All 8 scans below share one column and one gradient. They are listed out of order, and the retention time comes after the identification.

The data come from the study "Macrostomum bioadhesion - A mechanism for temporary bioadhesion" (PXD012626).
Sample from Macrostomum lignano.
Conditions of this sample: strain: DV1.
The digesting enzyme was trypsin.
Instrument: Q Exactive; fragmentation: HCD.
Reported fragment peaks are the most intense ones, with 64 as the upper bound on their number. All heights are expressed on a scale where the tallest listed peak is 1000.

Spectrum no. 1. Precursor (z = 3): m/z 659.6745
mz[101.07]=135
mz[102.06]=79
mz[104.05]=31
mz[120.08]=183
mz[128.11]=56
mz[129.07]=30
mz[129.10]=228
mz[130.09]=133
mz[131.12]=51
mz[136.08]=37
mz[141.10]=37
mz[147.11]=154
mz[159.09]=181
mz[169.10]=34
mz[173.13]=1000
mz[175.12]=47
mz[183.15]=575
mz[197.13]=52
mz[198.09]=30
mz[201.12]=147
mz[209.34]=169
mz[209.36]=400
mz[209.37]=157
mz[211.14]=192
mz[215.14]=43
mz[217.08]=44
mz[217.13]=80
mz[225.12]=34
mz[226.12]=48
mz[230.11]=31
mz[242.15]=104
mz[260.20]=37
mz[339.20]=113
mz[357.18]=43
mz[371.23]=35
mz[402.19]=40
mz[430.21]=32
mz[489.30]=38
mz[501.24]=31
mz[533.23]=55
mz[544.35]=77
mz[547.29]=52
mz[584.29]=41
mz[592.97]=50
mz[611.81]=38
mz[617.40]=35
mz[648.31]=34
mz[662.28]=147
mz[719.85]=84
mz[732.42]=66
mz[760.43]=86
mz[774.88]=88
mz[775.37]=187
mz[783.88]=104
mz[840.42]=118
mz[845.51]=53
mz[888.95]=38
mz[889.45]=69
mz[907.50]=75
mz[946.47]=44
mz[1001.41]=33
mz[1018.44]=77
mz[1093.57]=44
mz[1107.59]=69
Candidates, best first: {"SLPLQSEEWFTDRQLK": "99%"}
Interpreted peaks: [(101.07, "imm Q"), (102.06, "imm E"), (120.08, "imm F"), (129.10, "y1-H2O"), (130.09, "y1-NH3"), (147.11, "y1"), (159.09, "imm W"), (173.13, "a2"), (183.15, "internal-LP-CO"), (201.12, "b2"), (211.14, "internal-LP"), (217.08, "internal-SE"), (242.15, "internal-LQ"), (260.20, "y2"), (339.20, "internal-PLQ"), (371.23, "y3-NH3"), (501.24, "internal-TDRQ"), (544.35, "y4"), (547.29, "y8 2+"), (592.97, "y14 3+"), (611.81, "y9 2+"), (719.85, "y11 2+"), (760.43, "y6"), (774.88, "y12-H2O 2+"), (775.37, "y12-NH3 2+"), (783.88, "y12 2+"), (840.42, "y13 2+"), (888.95, "y14 2+"), (889.45, "y14 2+ iso1"), (907.50, "y7"), (1093.57, "y8")]
Elution time: 44.7 minutes

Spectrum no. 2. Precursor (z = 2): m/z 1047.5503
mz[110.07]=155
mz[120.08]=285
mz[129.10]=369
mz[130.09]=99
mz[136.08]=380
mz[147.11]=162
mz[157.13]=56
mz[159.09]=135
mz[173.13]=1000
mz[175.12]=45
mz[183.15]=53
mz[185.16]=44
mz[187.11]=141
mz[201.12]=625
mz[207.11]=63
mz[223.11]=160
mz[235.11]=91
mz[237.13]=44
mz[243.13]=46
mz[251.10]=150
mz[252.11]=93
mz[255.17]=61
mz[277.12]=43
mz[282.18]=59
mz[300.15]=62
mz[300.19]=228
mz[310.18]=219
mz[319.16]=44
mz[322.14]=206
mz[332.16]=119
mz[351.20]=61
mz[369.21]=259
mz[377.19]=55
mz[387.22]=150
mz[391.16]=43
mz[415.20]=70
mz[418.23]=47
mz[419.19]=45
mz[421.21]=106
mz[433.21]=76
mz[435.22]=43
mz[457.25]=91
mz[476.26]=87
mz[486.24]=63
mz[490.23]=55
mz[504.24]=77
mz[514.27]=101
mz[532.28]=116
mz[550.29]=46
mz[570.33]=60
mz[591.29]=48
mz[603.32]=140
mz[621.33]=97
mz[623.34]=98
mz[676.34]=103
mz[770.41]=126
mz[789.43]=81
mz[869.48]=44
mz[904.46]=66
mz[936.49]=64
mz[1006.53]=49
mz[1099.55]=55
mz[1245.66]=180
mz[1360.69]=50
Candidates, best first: {"SIVSYAIDPAAHVAELFYK": "99%"}
Interpreted peaks: [(110.07, "imm H"), (120.08, "imm F"), (129.10, "y1-H2O"), (130.09, "y1-NH3"), (136.08, "imm Y"), (147.11, "y1"), (173.13, "a2"), (187.11, "internal-VS"), (201.12, "b2"), (207.11, "internal-YA-CO"), (223.11, "internal-SY-CO"), (235.11, "internal-YA"), (237.13, "internal-HV"), (243.13, "internal-EL"), (251.10, "internal-SY"), (282.18, "b3-H2O"), (300.15, "internal-AID"), (300.19, "b3"), (310.18, "y2"), (322.14, "internal-SYA"), (369.21, "b4-H2O"), (377.19, "internal-PAAH"), (387.22, "b4"), (421.21, "internal-VSYA"), (435.22, "internal-SYAI"), (457.25, "y3"), (476.26, "internal-PAAHV"), (532.28, "b5-H2O"), (570.33, "y4"), (603.32, "b6-H2O"), (621.33, "b6"), (623.34, "y11 2+"), (770.41, "y6"), (869.48, "y7"), (1006.53, "y8"), (1245.66, "y11"), (1360.69, "y12")]
Elution time: 58.1 minutes

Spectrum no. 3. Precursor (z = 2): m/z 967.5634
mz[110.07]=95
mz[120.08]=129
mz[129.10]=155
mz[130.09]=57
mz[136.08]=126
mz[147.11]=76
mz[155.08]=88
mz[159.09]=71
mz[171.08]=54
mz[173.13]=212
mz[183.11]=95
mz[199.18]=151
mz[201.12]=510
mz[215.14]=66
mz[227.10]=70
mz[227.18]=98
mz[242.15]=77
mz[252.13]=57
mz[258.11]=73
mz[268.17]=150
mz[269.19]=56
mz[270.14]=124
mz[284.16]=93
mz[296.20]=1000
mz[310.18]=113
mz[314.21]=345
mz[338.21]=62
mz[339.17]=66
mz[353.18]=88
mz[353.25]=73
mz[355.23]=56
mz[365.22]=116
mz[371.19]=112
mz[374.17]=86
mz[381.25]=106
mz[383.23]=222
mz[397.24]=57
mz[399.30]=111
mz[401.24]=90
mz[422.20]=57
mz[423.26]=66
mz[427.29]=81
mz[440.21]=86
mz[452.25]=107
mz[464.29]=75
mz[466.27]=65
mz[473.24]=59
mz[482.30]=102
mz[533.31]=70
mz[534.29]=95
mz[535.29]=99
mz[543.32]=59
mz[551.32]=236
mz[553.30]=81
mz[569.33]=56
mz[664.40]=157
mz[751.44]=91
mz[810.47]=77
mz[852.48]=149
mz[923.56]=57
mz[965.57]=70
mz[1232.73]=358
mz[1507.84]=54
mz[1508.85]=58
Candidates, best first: {"LSIISSTPGLITSIQLYK": "99%"}
Interpreted peaks: [(129.10, "y1-H2O"), (130.09, "y1-NH3"), (136.08, "imm Y"), (147.11, "y1"), (155.08, "internal-PG"), (173.13, "a2"), (183.11, "b2-H2O"), (199.18, "internal-II-CO"), (201.12, "b2"), (215.14, "internal-IT"), (227.18, "internal-II"), (242.15, "internal-IQ"), (268.17, "internal-PGL"), (296.20, "b3-H2O"), (310.18, "y2"), (314.21, "b3"), (355.23, "internal-IQL"), (381.25, "internal-PGLI"), (399.30, "a4"), (401.24, "internal-SIIS"), (423.26, "y3"), (427.29, "b4"), (482.30, "internal-PGLIT"), (533.31, "y4-H2O"), (534.29, "y4-NH3"), (551.32, "y4"), (569.33, "internal-PGLITS"), (664.40, "y5"), (751.44, "y6"), (852.48, "y7"), (965.57, "y8"), (1232.73, "y11"), (1507.84, "y14"), (1508.85, "y14 iso1")]
Elution time: 56.4 minutes

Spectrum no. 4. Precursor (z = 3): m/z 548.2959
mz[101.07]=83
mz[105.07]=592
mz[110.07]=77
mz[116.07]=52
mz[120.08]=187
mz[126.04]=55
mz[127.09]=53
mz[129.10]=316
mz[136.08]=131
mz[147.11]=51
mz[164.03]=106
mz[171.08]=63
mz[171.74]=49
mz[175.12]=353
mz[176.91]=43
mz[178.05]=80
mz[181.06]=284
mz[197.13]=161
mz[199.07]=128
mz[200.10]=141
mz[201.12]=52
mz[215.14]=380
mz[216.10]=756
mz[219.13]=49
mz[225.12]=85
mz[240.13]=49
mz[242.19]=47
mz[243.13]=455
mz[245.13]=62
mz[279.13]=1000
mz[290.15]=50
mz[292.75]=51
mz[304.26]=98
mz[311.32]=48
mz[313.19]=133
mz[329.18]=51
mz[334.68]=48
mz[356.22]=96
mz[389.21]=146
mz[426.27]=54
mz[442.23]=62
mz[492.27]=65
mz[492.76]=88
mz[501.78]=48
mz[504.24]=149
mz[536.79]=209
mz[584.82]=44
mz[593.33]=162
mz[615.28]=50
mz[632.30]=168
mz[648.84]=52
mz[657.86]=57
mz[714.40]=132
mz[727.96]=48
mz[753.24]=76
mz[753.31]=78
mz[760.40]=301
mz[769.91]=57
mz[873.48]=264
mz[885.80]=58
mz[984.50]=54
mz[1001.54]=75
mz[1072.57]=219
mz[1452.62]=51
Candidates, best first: {"SQLEIAQLKQDVDR": "99%"}
Interpreted peaks: [(101.07, "imm Q"), (175.12, "y1"), (199.07, "b2-NH3"), (216.10, "b2"), (290.15, "y2"), (313.19, "internal-IAQ"), (329.18, "b3"), (356.22, "internal-LEI"), (389.21, "y3"), (426.27, "internal-IAQL"), (442.23, "internal-EIAQ"), (492.27, "y8-H2O 2+"), (492.76, "y8-NH3 2+"), (504.24, "y4"), (536.79, "y9 2+"), (584.82, "y10-NH3 2+"), (593.33, "y10 2+"), (615.28, "y5-NH3"), (632.30, "y5"), (648.84, "y11-H2O 2+"), (657.86, "y11 2+"), (714.40, "y12 2+"), (760.40, "y6"), (769.91, "y13-NH3 2+"), (873.48, "y7"), (984.50, "y8-NH3"), (1001.54, "y8"), (1072.57, "y9")]
Elution time: 35.0 minutes

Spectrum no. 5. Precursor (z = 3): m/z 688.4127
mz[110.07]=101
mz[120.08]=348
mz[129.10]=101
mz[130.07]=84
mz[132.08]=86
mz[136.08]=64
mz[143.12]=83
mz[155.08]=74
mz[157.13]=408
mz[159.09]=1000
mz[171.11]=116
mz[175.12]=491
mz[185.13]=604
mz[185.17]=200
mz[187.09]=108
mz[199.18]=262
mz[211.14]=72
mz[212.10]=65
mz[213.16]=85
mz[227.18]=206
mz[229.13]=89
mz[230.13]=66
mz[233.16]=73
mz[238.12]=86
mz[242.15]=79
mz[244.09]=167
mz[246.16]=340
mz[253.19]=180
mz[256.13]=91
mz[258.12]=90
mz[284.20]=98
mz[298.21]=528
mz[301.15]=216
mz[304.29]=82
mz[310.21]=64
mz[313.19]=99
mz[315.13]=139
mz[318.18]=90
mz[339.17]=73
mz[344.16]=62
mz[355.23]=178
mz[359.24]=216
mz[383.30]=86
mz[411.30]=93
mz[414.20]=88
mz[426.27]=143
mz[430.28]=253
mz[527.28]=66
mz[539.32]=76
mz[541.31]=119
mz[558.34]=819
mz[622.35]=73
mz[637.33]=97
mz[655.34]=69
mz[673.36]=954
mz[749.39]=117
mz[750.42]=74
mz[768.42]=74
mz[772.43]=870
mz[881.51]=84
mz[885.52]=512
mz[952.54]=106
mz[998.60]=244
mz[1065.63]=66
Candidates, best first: {"LAILGATGPTGLLLVDQALAR": "99%"}
Interpreted peaks: [(143.12, "internal-LG-CO"), (155.08, "internal-GP"), (157.13, "a2"), (171.11, "internal-LG"), (175.12, "y1"), (185.13, "b2"), (185.17, "internal-LV-CO"), (199.18, "internal-IL-CO"), (213.16, "internal-LV"), (227.18, "internal-IL"), (229.13, "y2-NH3"), (238.12, "internal-TGP-H2O"), (242.15, "internal-LGA"), (244.09, "internal-DQ"), (246.16, "y2"), (256.13, "internal-TGP"), (284.20, "internal-ILG"), (298.21, "b3"), (313.19, "internal-QAL"), (315.13, "internal-DQA"), (355.23, "internal-AILG"), (359.24, "y3"), (383.30, "a4"), (411.30, "b4"), (414.20, "internal-VDQA"), (430.28, "y4"), (541.31, "y5-NH3"), (558.34, "y5"), (673.36, "y6"), (772.43, "y7"), (885.52, "y8"), (952.54, "b11"), (998.60, "y9"), (1065.63, "b12")]
Elution time: 63.5 minutes

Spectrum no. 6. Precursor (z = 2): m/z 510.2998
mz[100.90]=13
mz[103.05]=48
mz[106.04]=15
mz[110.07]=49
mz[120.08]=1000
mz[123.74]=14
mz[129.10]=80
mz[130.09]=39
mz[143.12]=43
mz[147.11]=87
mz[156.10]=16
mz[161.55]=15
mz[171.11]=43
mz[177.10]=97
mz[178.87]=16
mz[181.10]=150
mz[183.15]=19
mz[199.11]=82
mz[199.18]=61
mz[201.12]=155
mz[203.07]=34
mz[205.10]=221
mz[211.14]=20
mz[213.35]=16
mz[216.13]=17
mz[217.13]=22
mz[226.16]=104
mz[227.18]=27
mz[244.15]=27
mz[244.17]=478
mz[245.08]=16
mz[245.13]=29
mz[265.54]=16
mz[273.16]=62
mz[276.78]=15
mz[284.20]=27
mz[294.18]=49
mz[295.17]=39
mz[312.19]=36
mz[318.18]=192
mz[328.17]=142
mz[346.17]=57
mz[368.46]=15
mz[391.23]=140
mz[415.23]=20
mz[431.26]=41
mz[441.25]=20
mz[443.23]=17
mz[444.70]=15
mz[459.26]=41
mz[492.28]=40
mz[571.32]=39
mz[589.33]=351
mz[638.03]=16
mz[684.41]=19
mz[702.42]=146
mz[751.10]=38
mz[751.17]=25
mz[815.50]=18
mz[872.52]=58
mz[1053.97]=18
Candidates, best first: {"FGILPTFPK": "99%"}
Interpreted peaks: [(120.08, "imm F"), (129.10, "y1-H2O"), (130.09, "y1-NH3"), (143.12, "internal-GI-CO"), (147.11, "y1"), (171.11, "internal-GI"), (177.10, "a2"), (181.10, "internal-PT-H2O"), (183.15, "internal-LP-CO"), (199.11, "internal-PT"), (199.18, "internal-IL-CO"), (205.10, "b2"), (211.14, "internal-LP"), (217.13, "internal-FP-CO"), (226.16, "y2-H2O"), (227.18, "internal-IL"), (244.17, "y2"), (245.13, "internal-FP"), (284.20, "internal-GIL"), (294.18, "internal-LPT-H2O"), (295.17, "y5 2+"), (312.19, "internal-LPT"), (318.18, "b3"), (328.17, "internal-PTF-H2O"), (346.17, "internal-PTF"), (391.23, "y3"), (431.26, "b4"), (443.23, "internal-PTFP"), (459.26, "internal-LPTF"), (492.28, "y4"), (571.32, "y5-H2O"), (589.33, "y5"), (684.41, "y6-H2O"), (702.42, "y6"), (815.50, "y7"), (872.52, "y8")]
Elution time: 48.7 minutes

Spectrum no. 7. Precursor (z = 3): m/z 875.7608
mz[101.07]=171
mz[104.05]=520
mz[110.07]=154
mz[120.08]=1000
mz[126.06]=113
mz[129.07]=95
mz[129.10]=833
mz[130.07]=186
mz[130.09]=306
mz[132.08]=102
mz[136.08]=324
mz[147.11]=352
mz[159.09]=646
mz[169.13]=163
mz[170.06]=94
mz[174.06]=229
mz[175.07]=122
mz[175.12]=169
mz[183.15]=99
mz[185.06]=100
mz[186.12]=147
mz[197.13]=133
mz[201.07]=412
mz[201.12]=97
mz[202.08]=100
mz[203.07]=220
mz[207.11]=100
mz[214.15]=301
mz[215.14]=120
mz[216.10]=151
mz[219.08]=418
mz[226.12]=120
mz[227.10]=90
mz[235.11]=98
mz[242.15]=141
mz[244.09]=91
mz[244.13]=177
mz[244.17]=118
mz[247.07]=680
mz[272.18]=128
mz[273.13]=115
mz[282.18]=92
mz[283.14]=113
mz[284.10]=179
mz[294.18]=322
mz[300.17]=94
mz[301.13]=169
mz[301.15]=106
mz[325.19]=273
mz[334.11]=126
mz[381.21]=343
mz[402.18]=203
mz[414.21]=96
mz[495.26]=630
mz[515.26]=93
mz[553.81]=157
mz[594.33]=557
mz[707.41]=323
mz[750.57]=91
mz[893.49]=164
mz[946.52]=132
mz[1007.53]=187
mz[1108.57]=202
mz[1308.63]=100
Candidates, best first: {"MDSDGNGKIDKNELTNWIVNSFK": "99%"}
Interpreted peaks: [(104.05, "imm M"), (120.08, "imm F"), (129.10, "y1-H2O"), (130.09, "y1-NH3"), (147.11, "y1"), (159.09, "imm W"), (175.07, "internal-DS-CO"), (185.06, "internal-DS-H2O"), (186.12, "internal-GK"), (197.13, "internal-LT-H2O"), (202.08, "internal-NS"), (203.07, "internal-DS"), (207.11, "internal-SF-CO"), (215.14, "internal-LT"), (216.10, "internal-TN"), (219.08, "a2"), (235.11, "internal-SF"), (244.09, "internal-NE"), (244.13, "internal-DK"), (247.07, "b2"), (272.18, "internal-WI-CO"), (273.13, "internal-NW-CO"), (283.14, "internal-VNS-H2O"), (294.18, "y2"), (300.17, "internal-WI"), (301.13, "internal-NW"), (301.15, "internal-VNS"), (334.11, "b3"), (381.21, "y3"), (402.18, "internal-TNW"), (495.26, "y4"), (515.26, "internal-LTNW"), (594.33, "y5"), (707.41, "y6"), (893.49, "y7"), (1007.53, "y8"), (1108.57, "y9")]
Elution time: 52.7 minutes

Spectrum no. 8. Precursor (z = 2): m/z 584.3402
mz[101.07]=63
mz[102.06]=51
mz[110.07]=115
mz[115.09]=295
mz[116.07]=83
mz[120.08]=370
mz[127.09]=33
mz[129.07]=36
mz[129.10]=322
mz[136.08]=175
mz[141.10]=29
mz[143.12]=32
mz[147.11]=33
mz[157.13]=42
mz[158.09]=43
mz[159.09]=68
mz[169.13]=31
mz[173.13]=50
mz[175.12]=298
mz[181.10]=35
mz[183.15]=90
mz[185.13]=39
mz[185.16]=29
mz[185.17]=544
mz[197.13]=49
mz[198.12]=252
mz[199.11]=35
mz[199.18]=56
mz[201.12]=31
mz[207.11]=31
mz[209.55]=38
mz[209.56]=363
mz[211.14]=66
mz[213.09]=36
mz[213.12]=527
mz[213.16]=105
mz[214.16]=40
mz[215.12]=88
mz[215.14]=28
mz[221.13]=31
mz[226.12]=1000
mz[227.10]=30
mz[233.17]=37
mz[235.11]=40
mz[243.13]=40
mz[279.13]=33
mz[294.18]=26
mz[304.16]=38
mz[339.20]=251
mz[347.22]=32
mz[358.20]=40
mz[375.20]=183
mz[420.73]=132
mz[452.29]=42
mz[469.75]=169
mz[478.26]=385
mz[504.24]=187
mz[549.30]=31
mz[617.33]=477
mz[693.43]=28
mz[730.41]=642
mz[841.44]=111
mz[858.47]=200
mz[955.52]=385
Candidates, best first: {"LVPQILEAER": "99%"}
Interpreted peaks: [(101.07, "imm Q"), (102.06, "imm E"), (158.09, "y1-NH3"), (169.13, "internal-VP-CO"), (175.12, "y1"), (185.17, "a2"), (197.13, "internal-VP"), (198.12, "internal-PQ-CO"), (213.16, "b2"), (215.14, "internal-LE-CO"), (226.12, "internal-PQ"), (243.13, "internal-LE"), (304.16, "y2"), (339.20, "internal-PQI"), (375.20, "y3"), (420.73, "y7-H2O 2+"), (452.29, "internal-PQIL"), (469.75, "y8-NH3 2+"), (478.26, "y8 2+"), (504.24, "y4"), (617.33, "y5"), (730.41, "y6"), (841.44, "y7-NH3"), (858.47, "y7"), (955.52, "y8")]
Elution time: 37.6 minutes